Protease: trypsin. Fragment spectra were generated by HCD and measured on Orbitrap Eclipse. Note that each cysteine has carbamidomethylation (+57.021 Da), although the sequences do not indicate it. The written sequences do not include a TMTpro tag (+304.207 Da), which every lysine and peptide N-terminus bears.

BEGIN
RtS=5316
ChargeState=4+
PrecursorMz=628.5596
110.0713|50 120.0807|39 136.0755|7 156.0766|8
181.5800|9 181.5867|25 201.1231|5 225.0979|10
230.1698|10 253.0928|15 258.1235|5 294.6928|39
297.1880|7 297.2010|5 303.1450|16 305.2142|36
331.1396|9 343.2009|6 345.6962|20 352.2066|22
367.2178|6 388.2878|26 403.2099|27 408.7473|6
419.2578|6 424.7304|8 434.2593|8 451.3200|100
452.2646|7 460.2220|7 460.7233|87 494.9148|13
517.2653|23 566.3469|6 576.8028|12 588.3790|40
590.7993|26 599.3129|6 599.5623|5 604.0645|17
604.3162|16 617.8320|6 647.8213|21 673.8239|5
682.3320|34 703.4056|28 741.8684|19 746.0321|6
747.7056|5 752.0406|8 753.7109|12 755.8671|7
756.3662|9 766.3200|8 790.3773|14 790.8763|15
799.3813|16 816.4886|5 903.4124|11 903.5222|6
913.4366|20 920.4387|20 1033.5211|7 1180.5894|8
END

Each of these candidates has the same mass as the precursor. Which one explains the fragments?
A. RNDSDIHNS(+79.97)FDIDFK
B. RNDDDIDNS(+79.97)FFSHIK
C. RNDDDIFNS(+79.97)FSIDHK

RNDDDIFNS(+79.97)FSIDHK (C). Series b and y, matched ions: 2 for A, 8 for B and 18 for C.

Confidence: 0.99
Fragment assignments: 110.0713 is imm(H), 120.0807 is imm(F), 201.1231 is int. SI, 225.0979 is int. DH-CO, 253.0928 is int. DH, 294.6928 is y2++, 305.2142 is whole tag, 343.2009 is y3-H2O++, 345.6962 is b3++, 352.2066 is y3++, 403.2099 is b4++, 408.7473 is y4++, 451.3200 is y1, 452.2646 is y5++, 460.7233 is b5++, 517.2653 is b6++, 588.3790 is y2, 590.7993 is b7++, 604.0645 is precursor-H3PO4++++, 604.3162 is precursor-H3PO4++++ iso1, 647.8213 is b8++, 682.3320 is b9-H3PO4++, 703.4056 is y3, 755.8671 is b10-H3PO4++, 756.3662 is b10-H3PO4++ iso1, 799.3813 is b11-H3PO4++, 816.4886 is y4, 903.4124 is b5-NH3, 903.5222 is y5, 913.4366 is b13-H3PO4++, 920.4387 is b5, 1033.5211 is b6, 1180.5894 is b7